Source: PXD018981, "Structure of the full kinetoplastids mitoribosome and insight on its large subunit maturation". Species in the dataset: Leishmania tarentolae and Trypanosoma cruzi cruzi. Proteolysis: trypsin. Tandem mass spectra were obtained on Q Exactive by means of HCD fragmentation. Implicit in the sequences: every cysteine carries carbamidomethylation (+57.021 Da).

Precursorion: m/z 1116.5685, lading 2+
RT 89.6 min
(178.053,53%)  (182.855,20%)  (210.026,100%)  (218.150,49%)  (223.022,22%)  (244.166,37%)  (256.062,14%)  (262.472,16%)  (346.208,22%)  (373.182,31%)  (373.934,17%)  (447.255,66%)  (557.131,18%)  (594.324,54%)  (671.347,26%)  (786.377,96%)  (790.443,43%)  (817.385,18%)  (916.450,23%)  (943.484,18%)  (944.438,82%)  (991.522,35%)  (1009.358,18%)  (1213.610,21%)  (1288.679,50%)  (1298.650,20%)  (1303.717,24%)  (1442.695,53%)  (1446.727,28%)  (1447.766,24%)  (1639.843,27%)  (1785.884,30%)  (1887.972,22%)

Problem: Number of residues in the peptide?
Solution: Residues: 22.

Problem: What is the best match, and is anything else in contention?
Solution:
* SERGQIDSAPSLGGSPVFTQAK: 99%

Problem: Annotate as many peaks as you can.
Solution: 218.150 y2, 346.208 y3, 373.182 b3, 447.255 y4, 594.324 y5, 671.347 b6, 786.377 b7, 790.443 y7, 916.450 a9, 944.438 b9, 991.522 y10, 1288.679 y13, 1298.650 b13, 1442.695 b15, 1785.884 b18

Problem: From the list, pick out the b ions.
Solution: b3, b6, b7, b9, b13, b15 and b18.

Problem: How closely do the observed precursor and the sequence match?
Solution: Calc. m/z 1116.5664, error +1.9 ppm.

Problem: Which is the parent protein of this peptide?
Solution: Uncharacterized protein (LtaPh_2108900, A0A640KGJ5, Leishmania tarentolae), residues 62 to 83.